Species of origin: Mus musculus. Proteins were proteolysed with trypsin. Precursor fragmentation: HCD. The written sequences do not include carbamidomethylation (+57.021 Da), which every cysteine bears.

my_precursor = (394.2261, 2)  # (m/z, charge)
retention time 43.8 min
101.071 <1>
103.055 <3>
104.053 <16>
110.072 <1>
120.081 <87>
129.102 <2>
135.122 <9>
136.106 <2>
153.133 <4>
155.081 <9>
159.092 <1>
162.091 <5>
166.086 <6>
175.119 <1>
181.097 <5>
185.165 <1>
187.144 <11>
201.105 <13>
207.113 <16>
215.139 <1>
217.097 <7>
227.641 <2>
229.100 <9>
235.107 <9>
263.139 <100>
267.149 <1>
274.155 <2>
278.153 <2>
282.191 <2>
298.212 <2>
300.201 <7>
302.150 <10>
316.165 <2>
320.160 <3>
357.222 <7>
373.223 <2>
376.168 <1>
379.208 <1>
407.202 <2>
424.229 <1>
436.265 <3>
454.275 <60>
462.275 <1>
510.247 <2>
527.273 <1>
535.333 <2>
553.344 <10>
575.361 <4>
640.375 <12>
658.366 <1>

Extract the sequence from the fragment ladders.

The precursor ion at m/z 394.2261 carries charge 2+, so its neutral mass is 786.438 Da.

y ladder, starting at 19.018 for water plus a proton, read from the C-terminus:
y1 153.133: +134.115 = K(+6.02)
y2 300.201: +147.068 = F
y3 357.222: +57.021 = G
y4 454.275: +97.053 = P
y5 553.344: +99.069 = V
y6 640.375: +87.031 = S
Step from the last y ion to MH+: 147.07 = F

Peptide match FSVPGFK(+6.02); calc. mass 786.437 Da.

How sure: very high
Assigned peaks:
153.13 → y1
300.20 → y2
357.22 → y3
454.28 → y4
227.64 → y4²⁺
553.34 → y5
640.38 → y6
235.11 → b2
135.12 → y1-H2O
136.11 → y1-NH3
282.19 → y2-H2O
436.27 → y4-H2O
217.10 → b2-H2O
316.17 → b3-H2O
207.11 → a2
155.08 → internal PG
302.15 → internal PGF
120.08 → imm. F